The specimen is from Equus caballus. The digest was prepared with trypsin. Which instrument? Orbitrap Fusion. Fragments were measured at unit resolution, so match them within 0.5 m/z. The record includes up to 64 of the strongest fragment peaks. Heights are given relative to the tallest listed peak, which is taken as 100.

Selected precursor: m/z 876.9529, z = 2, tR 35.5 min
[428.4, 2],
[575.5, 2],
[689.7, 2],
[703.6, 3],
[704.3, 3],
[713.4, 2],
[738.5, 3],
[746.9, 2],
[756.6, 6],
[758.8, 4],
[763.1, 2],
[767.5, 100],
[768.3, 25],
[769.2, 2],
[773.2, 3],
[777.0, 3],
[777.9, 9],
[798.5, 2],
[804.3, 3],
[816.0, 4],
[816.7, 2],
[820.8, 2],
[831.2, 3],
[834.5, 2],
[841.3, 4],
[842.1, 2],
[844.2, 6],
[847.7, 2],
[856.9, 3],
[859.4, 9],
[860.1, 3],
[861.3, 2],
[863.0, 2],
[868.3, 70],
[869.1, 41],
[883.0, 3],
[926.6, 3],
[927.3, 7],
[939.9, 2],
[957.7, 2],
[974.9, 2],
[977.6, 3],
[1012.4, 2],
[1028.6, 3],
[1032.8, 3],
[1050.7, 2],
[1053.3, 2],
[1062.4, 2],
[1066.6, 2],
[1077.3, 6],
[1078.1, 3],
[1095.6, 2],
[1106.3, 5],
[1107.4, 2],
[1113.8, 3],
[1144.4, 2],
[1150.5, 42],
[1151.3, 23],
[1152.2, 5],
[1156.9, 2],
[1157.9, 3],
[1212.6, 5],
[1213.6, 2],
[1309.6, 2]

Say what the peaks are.
- y4, 428.4
- y5 +F, 575.5
- y6 +K, 703.6
- y10, 1212.6
- y11-H2O, 1309.6
- parent-H2O²⁺, 868.3
- y10 M+1, 1213.6

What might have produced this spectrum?
QLLADFSC[+57.0215]DKFPAIK (99%)

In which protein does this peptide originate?
protein-glutamine gamma-glutamyltransferase (TGM3, F6YMM5), residues 671 to 685.

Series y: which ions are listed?
y4, y5, y6 and y10.

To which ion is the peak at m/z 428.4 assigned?
m/z 428.4 is identified as y4, representing the last 4 residues (PAIK), charge 1+.